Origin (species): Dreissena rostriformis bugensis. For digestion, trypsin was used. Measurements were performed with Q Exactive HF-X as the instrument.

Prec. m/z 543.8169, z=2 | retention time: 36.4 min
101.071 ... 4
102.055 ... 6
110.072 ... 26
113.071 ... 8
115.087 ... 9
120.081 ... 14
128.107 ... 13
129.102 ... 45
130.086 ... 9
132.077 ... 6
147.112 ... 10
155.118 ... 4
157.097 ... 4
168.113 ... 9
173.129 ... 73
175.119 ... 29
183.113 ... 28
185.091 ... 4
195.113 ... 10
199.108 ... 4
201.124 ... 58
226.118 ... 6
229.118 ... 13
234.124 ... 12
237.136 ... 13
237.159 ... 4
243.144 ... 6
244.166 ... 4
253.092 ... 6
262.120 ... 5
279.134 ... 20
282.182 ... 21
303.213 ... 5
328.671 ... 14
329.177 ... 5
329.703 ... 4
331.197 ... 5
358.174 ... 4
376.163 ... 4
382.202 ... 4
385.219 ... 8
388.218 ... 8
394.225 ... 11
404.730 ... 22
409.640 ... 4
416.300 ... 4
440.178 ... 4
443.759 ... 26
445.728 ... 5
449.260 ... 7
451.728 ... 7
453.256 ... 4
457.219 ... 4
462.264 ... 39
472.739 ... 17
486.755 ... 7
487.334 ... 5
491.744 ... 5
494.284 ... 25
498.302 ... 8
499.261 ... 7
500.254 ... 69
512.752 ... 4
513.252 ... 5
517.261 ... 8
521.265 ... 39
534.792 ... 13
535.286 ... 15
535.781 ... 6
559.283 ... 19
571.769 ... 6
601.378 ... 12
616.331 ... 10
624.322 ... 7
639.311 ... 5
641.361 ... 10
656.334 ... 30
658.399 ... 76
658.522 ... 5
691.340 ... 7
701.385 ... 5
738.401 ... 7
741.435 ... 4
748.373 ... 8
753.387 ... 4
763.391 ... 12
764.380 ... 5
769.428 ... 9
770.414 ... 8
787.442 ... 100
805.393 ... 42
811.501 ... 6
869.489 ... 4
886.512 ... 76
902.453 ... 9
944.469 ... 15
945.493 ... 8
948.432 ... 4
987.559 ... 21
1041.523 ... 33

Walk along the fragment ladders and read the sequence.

The precursor sits at m/z 543.8169 with charge 2+, so the neutral mass is 1085.619 Da.

Starting from water plus a proton (19.018), the y series reads from the C-terminus:
y1 175.119: +156.101 = R
y2 303.213: +128.094 = K
y3 416.300: +113.087 = L/I
y4 487.334: +71.034 = A
y5 601.378: +114.044 = N
y6 658.399: +57.021 = G
y7 787.442: +129.043 = E
y8 886.512: +99.070 = V
y9 987.559: +101.047 = T
Remaining mass between the last y ion and MH+: 99.07 = V

Peptide matched to the spectrum: VTVEGNALKR, computed mass 1085.619 Da. Caveat: nothing in these steps tells L from I.

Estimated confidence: very high, 99%
Annotated peaks: 102.055 is Imm-E, 173.129 is a2, 175.119 is y1, 183.113 is b2-18, 201.124 is b2, 229.118 is int(VE), 282.182 is b3-18, 303.213 is y2, 329.703 is y6(2+), 385.219 is y7-18(2+), 394.225 is y7(2+), 416.300 is y3, 443.759 is y8(2+), 487.334 is y4, 494.284 is y9(2+), 601.378 is y5, 658.399 is y6, 769.428 is y7-18, 770.414 is y7-17, 787.442 is y7, 869.489 is y8-17, 886.512 is y8, 987.559 is y9